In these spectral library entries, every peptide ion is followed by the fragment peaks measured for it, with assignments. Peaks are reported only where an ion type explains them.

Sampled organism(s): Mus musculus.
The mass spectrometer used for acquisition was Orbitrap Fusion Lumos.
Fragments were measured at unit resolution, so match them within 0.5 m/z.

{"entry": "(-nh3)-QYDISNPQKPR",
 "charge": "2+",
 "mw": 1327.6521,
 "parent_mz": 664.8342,
 "ions": [[827.49,151,"y7 isotope"],[826.44,472,"y7"],[809.46,112,"y7-NH3"],[739.31,176,"y6"],[722.38,84,"y6-NH3"],[626.27,198,"y5 isotope"],[625.34,567,"y5"],[590.15,65,"b5"],[572.29,92,"b5-H2O"],[503.35,76,"b4"],[475.21,102,"a4"],[461.25,73,"y8-H2O 2+"],[400.30,100,"y3"],[390.14,206,"b3"],[362.08,90,"a3"],[313.27,165,"y5 2+"],[275.16,109,"b2"],[272.18,999,"y2"],[255.12,77,"y2-NH3"],[254.21,67,"y2-H2O"],[247.18,90,"a2"],[175.13,327,"y1"],[157.11,113,"y1-H2O"],[136.09,126,"imm Y"]]}
Confidence: 99%